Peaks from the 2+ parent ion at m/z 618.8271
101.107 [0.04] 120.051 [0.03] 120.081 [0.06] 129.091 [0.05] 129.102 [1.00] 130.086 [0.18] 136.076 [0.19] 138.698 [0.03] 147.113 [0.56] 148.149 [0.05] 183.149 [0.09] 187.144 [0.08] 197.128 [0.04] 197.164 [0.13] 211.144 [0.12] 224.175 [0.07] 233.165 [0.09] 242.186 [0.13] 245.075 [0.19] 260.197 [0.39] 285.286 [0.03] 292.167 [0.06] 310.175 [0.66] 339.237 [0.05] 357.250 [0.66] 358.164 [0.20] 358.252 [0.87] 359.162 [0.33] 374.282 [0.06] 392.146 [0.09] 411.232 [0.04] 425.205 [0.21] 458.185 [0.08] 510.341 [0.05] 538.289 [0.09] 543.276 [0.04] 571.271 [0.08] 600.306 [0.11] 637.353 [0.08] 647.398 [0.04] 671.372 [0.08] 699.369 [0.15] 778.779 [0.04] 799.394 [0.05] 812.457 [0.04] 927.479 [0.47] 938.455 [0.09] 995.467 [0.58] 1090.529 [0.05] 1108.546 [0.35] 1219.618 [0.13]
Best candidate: KLGADDVIDYK
Certainty: 0.99
Runners-up: none
Formula: C55H89N13O19; Mass error: -0.1 ppm; Intensity explained: 55%; Bond coverage: 8 of 10; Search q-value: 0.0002; Precursor neutral mass: 1235.640 Da
Fragment matches: 147.113 = y(1)+ +K | 310.175 = y(2)+ +Y | 425.205 = y(3)+ +D | 538.289 = y(4)+ +I | 637.353 = y(5)+ +V | 938.455 = y(8)+ +ADD | 995.467 = y(9)+ +G | 1108.546 = y(10)+ +L | 242.186 = b(2)+ +KL | 600.306 = b(6)+ | 699.369 = b(7)+ +V | 812.457 = b(8)+ +I | 927.479 = b(9)+ +D | 1090.529 = b(10)+ +Y | 129.102 = y(1)-H2O+ | 130.086 = y(1)-NH3+ | 292.167 = y(2)-H2O+ | 224.175 = b(2)-H2O+ | 101.107 = a(1)+ | 671.372 = a(7)+ | 136.076 = immonium Y

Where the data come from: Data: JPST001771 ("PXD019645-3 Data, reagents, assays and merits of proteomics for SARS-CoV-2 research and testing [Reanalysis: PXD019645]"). Experimental condition: material: cells. Protease: trypsin. MS instrument: Orbitrap Fusion Lumos.